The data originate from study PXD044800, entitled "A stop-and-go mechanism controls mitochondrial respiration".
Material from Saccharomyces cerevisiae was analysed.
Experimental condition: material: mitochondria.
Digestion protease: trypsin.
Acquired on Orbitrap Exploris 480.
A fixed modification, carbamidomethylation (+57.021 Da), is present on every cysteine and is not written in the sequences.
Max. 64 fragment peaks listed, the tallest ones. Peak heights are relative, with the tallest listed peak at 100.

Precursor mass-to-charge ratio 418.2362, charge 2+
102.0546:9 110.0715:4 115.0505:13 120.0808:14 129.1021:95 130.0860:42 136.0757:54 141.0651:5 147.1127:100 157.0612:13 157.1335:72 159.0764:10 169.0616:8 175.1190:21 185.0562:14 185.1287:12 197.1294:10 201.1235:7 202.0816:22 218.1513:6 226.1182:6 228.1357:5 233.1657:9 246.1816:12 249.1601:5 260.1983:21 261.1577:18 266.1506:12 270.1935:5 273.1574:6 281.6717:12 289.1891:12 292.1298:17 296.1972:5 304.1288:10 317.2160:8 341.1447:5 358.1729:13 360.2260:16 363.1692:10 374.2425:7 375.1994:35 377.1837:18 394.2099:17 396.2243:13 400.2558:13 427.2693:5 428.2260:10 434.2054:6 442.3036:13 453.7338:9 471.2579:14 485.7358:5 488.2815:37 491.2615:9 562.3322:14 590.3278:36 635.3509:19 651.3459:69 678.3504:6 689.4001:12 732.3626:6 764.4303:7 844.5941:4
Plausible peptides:
- ALYQAAAK (prob. 99%)
Elemental formula: C38H62N10O11; Monoisotopic mass: 834.4600 Da; Intensity explained: 50%; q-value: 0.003; Protein: ATP synthase subunit 5, mitochondrial (ATP5, P09457)
Annotated peaks:
| m/z | ion |
|---|---|
| 147.1127 | y1 +K |
| 218.1513 | y2 +A |
| 289.1891 | y3 +A |
| 360.2260 | y4 +A |
| 488.2815 | y5 +Q |
| 651.3459 | y6 +Y |
| 764.4303 | y7 +L |
| 185.1287 | b2 +AL |
| 129.1021 | y1-H2O |
| 130.0860 | y1-NH3 |
| 201.1235 | y2-NH3 |
| 471.2579 | y5-NH3 |
| 157.1335 | a2 |
| 363.1692 | YQA internal |
| 434.2054 | YQAA internal |
| 136.0757 | imm Y |